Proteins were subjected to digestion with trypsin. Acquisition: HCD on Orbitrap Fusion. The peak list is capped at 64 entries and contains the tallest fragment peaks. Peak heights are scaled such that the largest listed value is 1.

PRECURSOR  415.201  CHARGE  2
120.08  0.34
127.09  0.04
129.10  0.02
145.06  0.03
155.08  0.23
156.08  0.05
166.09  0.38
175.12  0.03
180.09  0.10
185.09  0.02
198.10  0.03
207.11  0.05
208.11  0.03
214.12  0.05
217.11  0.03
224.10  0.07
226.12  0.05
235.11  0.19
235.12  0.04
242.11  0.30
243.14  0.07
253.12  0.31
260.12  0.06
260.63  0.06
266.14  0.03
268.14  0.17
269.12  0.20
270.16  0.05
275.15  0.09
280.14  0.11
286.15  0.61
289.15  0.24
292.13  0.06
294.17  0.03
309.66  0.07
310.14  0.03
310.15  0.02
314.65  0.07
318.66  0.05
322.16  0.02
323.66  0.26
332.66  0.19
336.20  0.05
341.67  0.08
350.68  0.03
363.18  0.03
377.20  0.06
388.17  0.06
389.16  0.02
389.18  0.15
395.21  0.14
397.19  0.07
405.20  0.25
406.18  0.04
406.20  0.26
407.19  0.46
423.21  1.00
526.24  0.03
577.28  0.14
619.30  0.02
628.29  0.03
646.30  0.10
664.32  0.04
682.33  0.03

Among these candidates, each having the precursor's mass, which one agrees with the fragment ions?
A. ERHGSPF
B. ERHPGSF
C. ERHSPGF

Candidate B. How many b and y ions does each candidate match? 7 for A, 12 for B and 7 for C.

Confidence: 99%
Identified fragments: 120.08: imm F; 127.09: internal PG-CO; 145.06: internal GS; 155.08: internal PG; 166.09: y1+; 224.10: internal PGS-H2O; 235.11: y2-H2O+; 235.12: internal HP; 242.11: internal PGS; 253.12: y2+; 260.63: b4++; 268.14: b2-H2O+; 269.12: b2-NH3+; 280.14: b5-H2O++; 286.15: b2+; 289.15: b5++; 292.13: y3-H2O+; 294.17: internal RH; 310.14: y3+; 323.66: b6-H2O++; 332.66: b6++; 350.68: y6++; 389.18: y4-H2O+; 395.21: a3+; 405.20: b3-H2O+; 406.18: b3-NH3+; 406.20: parent-H2O++; 407.19: y4+; 423.21: b3+; 526.24: y5-H2O+; 577.28: b5+; 646.30: b6-H2O+; 664.32: b6+